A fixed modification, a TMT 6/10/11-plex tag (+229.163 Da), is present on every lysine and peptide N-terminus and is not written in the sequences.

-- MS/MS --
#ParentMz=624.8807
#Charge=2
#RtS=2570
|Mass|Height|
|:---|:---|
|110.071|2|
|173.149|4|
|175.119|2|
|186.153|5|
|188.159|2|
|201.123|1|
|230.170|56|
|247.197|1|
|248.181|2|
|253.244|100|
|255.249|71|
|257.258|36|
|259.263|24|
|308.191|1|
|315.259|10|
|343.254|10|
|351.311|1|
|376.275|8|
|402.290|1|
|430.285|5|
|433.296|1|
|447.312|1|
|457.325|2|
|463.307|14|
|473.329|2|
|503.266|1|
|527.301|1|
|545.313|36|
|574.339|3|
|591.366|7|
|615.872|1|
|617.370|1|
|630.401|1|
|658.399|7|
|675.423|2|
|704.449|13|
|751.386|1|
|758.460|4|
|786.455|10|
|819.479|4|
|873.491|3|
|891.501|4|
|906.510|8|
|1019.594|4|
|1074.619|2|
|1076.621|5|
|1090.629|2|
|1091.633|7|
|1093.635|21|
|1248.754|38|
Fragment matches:
intact tag 230.17
a1 315.26
b1 343.25
y1 376.28
a2 402.29
b2 430.29
y2 463.31
b3-H2O 527.30
b3 545.31
y3-NH3 574.34
y3 591.37
parent-H2O^2+ 615.87
a4 630.40
b4 658.40
y4 704.45
a5 758.46
b5 786.46
y5 819.48
b6 873.49
y6 906.51
parent 1248.75
Candidate: LSDLQSK
Estimated probability: 99%
Molecular formula: C49[13C]8H99N11[15N]2O17
Calculated mass: 1247.7491 Da
Mass error: -1.8 ppm
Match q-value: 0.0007
Taxon: Pisum sativum
Precursor neutral mass: 1247.747 Da
Residues the ladder does not order: none

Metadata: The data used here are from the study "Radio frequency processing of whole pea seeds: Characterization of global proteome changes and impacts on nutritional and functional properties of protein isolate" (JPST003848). Derived from Lathyrus oleraceus subsp. oleraceus. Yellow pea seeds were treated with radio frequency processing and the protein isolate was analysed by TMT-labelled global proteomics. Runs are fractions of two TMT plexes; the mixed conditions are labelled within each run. Proteins were digested with trypsin. Measured on Q Exactive.